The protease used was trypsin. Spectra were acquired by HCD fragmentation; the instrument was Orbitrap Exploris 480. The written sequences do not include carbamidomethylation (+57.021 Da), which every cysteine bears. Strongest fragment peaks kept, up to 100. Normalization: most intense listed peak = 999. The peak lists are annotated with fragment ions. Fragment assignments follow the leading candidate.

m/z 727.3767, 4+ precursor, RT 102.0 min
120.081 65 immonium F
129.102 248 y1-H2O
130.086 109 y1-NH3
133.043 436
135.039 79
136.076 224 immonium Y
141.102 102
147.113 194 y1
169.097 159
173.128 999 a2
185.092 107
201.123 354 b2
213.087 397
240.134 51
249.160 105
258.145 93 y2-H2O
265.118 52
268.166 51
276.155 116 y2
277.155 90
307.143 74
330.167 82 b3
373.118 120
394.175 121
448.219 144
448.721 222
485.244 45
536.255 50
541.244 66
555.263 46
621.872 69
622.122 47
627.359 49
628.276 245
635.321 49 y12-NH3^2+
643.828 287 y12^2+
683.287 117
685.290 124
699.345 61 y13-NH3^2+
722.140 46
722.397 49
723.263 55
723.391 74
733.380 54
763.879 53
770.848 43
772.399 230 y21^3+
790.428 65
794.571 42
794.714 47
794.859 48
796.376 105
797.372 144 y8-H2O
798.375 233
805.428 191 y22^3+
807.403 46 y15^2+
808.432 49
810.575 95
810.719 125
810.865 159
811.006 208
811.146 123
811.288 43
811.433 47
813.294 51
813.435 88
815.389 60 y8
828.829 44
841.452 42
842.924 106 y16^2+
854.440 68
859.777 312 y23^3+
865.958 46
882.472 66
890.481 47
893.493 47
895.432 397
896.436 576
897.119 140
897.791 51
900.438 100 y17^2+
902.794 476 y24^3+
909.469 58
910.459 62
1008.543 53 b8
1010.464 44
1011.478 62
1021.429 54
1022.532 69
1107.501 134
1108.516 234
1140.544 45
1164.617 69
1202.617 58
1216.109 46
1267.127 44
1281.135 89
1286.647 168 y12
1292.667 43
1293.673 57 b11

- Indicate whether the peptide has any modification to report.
  Nope.

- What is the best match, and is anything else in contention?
  SLEYVFRLVDAAQQPAFRPAENGAEK
Chance of being right: 99%

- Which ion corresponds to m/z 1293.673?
  That's b11 at m/z 1293.673, in other words the first 11 residues (SLEYVFRLVDA), charge 1+.